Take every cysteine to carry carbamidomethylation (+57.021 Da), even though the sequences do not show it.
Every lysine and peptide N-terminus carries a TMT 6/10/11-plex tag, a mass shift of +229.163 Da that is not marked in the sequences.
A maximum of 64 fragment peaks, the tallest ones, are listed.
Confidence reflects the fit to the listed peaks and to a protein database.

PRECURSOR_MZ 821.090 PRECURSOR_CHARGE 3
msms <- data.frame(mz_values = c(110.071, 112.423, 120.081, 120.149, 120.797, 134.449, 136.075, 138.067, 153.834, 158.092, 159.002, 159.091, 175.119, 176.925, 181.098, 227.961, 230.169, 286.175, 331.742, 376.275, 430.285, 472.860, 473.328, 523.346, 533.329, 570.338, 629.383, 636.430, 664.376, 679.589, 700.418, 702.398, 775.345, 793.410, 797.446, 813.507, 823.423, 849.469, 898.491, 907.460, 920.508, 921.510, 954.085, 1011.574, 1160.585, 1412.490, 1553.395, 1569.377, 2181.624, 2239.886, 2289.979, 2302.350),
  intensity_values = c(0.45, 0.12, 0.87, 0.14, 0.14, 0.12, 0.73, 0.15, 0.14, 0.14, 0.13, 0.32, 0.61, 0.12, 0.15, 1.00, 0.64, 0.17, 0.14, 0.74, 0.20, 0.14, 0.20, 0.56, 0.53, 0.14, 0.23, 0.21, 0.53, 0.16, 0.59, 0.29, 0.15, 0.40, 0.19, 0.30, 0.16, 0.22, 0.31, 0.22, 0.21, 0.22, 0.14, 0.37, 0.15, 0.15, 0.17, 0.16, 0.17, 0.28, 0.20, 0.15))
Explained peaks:
175.12 → y1 +R
797.45 → y7
898.49 → y8 +T
1011.57 → y9 +L
533.33 → b3 +FGV
664.38 → b4 +M
793.41 → b5 +E
907.46 → b6 +N
158.09 → y1-17
286.18 → LTA internal
110.07 → immonium H
120.08 → immonium F
230.17 → whole tag
Rank 1: FGVMENQSNDVLTAIIHGMR (90%)
Formula: C103[13C]4H174N29[15N]O32S2; Calculated mass: 2460.2456 Da; Bonds covered: 8 of 19; Protein match: Importin subunit beta (Fs(2)Ket, O18388); Organism: Drosophila melanogaster; Observed mass: 2460.248 Da; Order taken from the database: F1-V3, Q7-V11, A14-M19

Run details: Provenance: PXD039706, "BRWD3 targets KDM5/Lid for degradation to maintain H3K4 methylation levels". This one is from Drosophila melanogaster. Recorded for this sample: material: embryos; time: 18-24 h after egg laying; extract: anti-HA immunoprecipitation; mixed conditions: BRWD3-HA IP and Oregon-R control IP, 3 replicates each. Enzyme: trypsin. Mass spectrometer Orbitrap Fusion, fragmentation HCD.